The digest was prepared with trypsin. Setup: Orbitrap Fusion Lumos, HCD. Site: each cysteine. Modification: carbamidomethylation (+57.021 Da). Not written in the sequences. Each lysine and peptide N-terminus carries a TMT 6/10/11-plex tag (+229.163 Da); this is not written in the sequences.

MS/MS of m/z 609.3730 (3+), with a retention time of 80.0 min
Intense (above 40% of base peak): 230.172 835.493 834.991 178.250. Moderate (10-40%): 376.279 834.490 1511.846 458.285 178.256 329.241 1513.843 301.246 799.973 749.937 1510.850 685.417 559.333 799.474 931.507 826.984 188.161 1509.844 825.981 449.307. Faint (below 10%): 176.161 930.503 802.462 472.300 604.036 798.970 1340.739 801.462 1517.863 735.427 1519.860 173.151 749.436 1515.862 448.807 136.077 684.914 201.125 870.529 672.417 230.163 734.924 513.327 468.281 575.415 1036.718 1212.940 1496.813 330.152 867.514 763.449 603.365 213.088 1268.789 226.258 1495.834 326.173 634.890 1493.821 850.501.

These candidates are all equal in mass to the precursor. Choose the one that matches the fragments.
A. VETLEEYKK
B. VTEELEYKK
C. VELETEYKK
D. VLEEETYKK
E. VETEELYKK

The answer is VETLEEYKK, option A. Ion matches (b and y): 11 for A, 8 for B, 9 for C, 5 for D and 8 for E.

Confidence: 99%
Identified fragments: intact tag at 230.172 | y1 at 376.279 | b2 at 458.285 | b1 at 329.241 | a1 at 301.246 | b3 at 559.333 | b6 at 930.503 | b5 at 801.462 | y8++ at 749.436 | y3++ at 448.807 | immonium Y at 136.077 | y7++ at 684.914 | b4 at 672.417 | y4++ at 513.327 | parent-H2O+++ at 603.365